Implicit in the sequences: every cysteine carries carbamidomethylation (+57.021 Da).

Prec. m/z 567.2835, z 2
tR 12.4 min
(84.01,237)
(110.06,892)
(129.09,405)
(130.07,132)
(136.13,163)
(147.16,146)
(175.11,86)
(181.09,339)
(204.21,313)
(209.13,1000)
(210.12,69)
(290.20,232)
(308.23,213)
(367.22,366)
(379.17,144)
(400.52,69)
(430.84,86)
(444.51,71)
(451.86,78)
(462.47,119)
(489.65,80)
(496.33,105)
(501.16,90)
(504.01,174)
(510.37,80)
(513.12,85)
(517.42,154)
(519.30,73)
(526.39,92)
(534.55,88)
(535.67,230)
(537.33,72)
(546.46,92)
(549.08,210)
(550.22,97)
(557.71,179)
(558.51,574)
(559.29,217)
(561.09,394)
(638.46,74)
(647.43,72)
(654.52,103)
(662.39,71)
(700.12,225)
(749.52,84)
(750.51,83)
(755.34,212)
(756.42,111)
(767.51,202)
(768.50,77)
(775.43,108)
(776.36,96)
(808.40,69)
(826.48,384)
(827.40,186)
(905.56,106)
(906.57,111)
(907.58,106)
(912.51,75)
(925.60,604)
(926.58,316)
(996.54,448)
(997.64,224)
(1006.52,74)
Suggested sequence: HAVATGTEYGK
Reliability: very high
Other contenders: none close
Modified residues: none
Molecular formula: C49H76N14O17
Backbone bonds with an ion: 9 of 10
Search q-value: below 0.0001
Protein: Adenylate kinase, putative (TGME49_224900, A0A125YJX9)
Protein positions: 73-83
Protein's organism: Toxoplasma gondii
Measured neutral mass: 1132.552 Da
Order not fixed by the main ion series: T5-G6
Ion assignments:
(84.01,237) "?"
(110.06,892) "?"
(129.09,405) "y1-H2O"
(130.07,132) "?"
(136.13,163) "imm. Y"
(147.16,146) "y1"
(175.11,86) "?"
(181.09,339) "a2"
(204.21,313) "y2"
(209.13,1000) "b2"
(210.12,69) "?"
(290.20,232) "b3-H2O"
(308.23,213) "b3"
(367.22,366) "y3"
(379.17,144) "b4"
(400.52,69) "?"
(430.84,86) "?"
(444.51,71) "?"
(451.86,78) "?"
(462.47,119) "?"
(489.65,80) "?"
(496.33,105) "y4"
(501.16,90) "?"
(504.01,174) "?"
(510.37,80) "?"
(513.12,85) "?"
(517.42,154) "?"
(519.30,73) "b6-H2O"
(526.39,92) "?"
(534.55,88) "?"
(535.67,230) "?"
(537.33,72) "b6"
(546.46,92) "?"
(549.08,210) "?"
(550.22,97) "?"
(557.71,179) "?"
(558.51,574) "precursor-H2O^2"
(559.29,217) "?"
(561.09,394) "?"
(638.46,74) "b7"
(647.43,72) "?"
(654.52,103) "?"
(662.39,71) "?"
(700.12,225) "?"
(749.52,84) "?"
(750.51,83) "?"
(755.34,212) "y7"
(756.42,111) "y7 13C"
(767.51,202) "b8"
(768.50,77) "b8 13C"
(775.43,108) "?"
(776.36,96) "?"
(808.40,69) "y8-H2O"
(826.48,384) "y8"
(827.40,186) "y8 13C"
(905.56,106) "?"
(906.57,111) "?"
(907.58,106) "?"
(912.51,75) "b9-H2O"
(925.60,604) "y9"
(926.58,316) "y9 13C"
(996.54,448) "y10"
(997.64,224) "y10 13C"
(1006.52,74) "?"

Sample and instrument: Sample: Toxoplasma gondii. Protein digestion was performed with trypsin. Instrument = Orbitrap Eclipse. MS2 resolution: low (0.5 m/z tolerance).